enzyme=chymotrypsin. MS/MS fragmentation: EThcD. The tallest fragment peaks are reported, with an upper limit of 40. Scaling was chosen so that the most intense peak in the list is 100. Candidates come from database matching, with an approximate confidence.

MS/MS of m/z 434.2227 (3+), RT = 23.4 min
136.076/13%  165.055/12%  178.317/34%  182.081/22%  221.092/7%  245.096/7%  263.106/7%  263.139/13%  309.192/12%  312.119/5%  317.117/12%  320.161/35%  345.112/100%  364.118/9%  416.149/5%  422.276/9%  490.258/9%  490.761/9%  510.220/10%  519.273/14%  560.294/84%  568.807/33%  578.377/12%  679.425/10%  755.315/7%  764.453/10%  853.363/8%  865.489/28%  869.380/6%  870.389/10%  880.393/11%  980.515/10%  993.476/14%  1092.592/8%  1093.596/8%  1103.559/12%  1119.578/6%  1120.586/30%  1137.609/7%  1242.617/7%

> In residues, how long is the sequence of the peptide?
It contains 11 residues.

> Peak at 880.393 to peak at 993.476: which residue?
They sit 113.083 apart, and that matches leucine or isoleucine (L/I) (residue mass 113.084).

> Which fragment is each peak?
y1 +Y 182.081
y5 510.220
z8 880.393
z9 +L 993.476
b10 1119.578
b10++ 560.294
c2 +YK 309.192
c3 +L 422.276
c4 +R 578.377
c5 +T 679.425
c7 +EG 865.489
c8 +D 980.515
c8++ 490.761
c9++ +G 519.273
c10++ +V 568.807
y2-H2O 263.139
y3-H2O 320.161
imm. Y 136.076

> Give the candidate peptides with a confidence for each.
YKLRTEGDGVY
Certainty: confident

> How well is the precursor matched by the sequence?
From the calculated m/z, 434.2226, an error of +0.3 ppm follows.

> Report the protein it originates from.
Haptoglobin (HP, P00738), residues 56 to 66.

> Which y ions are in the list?
y1 and y5.

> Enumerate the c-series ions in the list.
c2, c3, c4, c5, c7, c8, c9 and c10.